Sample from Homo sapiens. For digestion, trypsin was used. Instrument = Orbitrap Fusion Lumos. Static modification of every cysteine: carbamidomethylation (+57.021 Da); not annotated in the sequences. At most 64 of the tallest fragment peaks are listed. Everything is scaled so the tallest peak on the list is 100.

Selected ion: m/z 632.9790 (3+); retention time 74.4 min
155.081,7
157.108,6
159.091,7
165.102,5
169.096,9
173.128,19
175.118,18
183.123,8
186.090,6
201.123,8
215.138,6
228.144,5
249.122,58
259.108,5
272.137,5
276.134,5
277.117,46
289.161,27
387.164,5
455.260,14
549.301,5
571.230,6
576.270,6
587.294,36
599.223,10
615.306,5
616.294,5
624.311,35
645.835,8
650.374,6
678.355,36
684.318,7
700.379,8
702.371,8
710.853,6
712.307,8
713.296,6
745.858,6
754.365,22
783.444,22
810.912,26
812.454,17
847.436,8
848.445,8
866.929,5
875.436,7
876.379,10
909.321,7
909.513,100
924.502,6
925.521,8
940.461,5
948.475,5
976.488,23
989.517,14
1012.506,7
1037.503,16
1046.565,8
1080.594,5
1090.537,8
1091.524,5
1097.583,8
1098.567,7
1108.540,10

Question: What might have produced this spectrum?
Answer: FELSMNEHPPQGEILR
Estimated probability: 99%

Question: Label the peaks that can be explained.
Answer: {"909.513": "y8", "249.122": "a2", "277.117": "b2", "810.912": "y14^2", "754.365": "y13^2", "173.128": "internal-LS-CO", "175.118": "y1", "812.454": "y7", "455.260": "y8^2", "1046.565": "y9", "201.123": "internal-LS", "875.436": "y15^2", "684.318": "b12^2", "745.858": "y13-NH3^2", "157.108": "y1-H2O", "710.853": "y12^2", "866.929": "y15-NH3^2", "259.108": "b2-H2O"}

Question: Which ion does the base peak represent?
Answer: The signal at m/z 909.513 is annotated y8: the last 8 residues (PPQGEILR), charge 1+.

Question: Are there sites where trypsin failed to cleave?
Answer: Count: 0.

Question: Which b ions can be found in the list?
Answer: b2 and b12.

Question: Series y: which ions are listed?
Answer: y1, y7, y8, y9, y12, y13, y14 and y15.